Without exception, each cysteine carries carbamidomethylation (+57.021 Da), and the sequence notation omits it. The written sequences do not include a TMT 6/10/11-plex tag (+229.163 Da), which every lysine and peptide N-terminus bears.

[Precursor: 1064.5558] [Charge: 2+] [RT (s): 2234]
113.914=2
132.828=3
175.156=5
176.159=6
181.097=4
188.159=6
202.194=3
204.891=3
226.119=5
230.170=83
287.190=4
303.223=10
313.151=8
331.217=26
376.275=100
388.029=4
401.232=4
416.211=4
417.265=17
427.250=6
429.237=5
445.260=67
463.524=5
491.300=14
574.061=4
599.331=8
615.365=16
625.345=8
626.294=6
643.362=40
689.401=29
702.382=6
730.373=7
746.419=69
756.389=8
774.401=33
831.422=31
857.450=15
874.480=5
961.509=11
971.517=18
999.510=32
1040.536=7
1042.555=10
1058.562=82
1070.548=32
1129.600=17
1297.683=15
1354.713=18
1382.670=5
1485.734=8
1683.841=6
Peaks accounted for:
* 226.119 = int GPA
* 230.170 = whole tag
* 303.223 = a1
* 313.151 = int NPT
* 331.217 = b1
* 376.275 = y1
* 417.265 = a2
* 427.250 = b2-H2O
* 445.260 = b2
* 491.300 = y2
* 615.365 = a4
* 625.345 = b4-H2O
* 643.362 = b4
* 689.401 = y4
* 746.419 = y5
* 756.389 = b5-H2O
* 774.401 = b5
* 831.422 = b6
* 857.450 = y6-NH3
* 874.480 = y6
* 961.509 = y7
* 971.517 = a8
* 999.510 = b8
* 1042.555 = a9
* 1058.562 = y8
* 1070.548 = b9
* 1129.600 = y9
* 1297.683 = y11
* 1354.713 = y12
* 1683.841 = y15
Putative IDs: {"TNPTMGPAAPSQGPTDK": "99%"}
Mods: only the fixed ones | Formula: C85[13C]8H152N22[15N]2O30S | Precursor mass error: -3.1 ppm | Explained intensity: 88% | Cleavages seen: 13 of 16 | Source protein: SLIT-ROBO Rho GTPase-activating protein 1 (Srgap1, Q91Z69) | Protein positions: 1042-1058 | Taxon: Mus musculus | Neutral mass: 2127.097 Da | Residues the ladder does not order: P3-T4, P7-A8, P14-T15

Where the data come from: Species in the dataset: Homo sapiens and Mus musculus. Sample conditions: method: TMT isobaric labelling, high pH reversed-phase fractionation, nanoLC-MS/MS DDA; fraction: fraction 10. Digestion protease: trypsin. These are HCD spectra.